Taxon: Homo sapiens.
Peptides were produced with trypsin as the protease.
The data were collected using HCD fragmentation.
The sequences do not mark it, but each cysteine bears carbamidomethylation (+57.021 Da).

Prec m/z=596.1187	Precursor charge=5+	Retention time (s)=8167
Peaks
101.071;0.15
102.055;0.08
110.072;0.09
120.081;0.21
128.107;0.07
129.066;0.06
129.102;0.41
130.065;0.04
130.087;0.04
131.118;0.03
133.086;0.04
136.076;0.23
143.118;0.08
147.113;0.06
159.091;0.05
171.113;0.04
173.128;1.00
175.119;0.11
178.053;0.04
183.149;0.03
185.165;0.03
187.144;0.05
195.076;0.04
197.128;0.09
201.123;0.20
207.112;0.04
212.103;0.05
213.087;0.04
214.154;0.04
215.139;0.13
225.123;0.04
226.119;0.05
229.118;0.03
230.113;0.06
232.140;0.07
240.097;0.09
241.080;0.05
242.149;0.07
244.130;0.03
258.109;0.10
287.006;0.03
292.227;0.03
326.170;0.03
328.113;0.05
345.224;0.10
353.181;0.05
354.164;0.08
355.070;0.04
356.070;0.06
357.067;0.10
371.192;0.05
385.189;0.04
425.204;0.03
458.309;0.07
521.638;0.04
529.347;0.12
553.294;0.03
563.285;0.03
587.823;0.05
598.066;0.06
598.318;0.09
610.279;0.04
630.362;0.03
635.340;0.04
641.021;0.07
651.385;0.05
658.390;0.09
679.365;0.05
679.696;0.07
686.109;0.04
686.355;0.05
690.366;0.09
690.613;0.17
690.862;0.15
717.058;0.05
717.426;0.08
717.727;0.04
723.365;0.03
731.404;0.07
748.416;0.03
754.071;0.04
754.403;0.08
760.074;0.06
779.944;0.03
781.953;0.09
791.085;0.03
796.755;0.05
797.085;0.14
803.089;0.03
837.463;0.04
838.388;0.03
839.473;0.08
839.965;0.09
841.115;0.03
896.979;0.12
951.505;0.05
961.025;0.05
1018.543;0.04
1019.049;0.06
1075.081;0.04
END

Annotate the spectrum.
- 175.119: y1
- 232.140: y2
- 345.224: y3
- 458.309: y4
- 529.347: y5
- 658.390: y6
- 717.426: y12²⁺
- 781.953: y13²⁺
- 521.638: y13³⁺
- 839.473: y14²⁺
- 896.979: y15²⁺
- 598.318: y15³⁺
- 961.025: y16²⁺
- 641.021: y16³⁺
- 1018.543: y17²⁺
- 679.365: y17³⁺
- 1075.081: y18²⁺
- 717.058: y18³⁺
- 760.074: y19³⁺
- 201.123: b2
- 553.294: b5-H2O
- 173.128: a2
- 353.181: internal IQE-H2O
- 371.192: internal IQE
- 101.071: imm. Q
- 102.055: imm. E
- 136.076: imm. Y
- 679.696: y17³⁺ 13C
- 1019.049: y17²⁺ 13C

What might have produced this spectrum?
SIQEIQELDKDDESLRKYKEALLGR - 99%

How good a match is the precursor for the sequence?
+0.2 ppm, based on a calculated m/z of 596.1186.

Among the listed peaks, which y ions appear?
y1, y2, y3, y4, y5, y6, y12, y13, y14, y15, y16, y17, y18 and y19.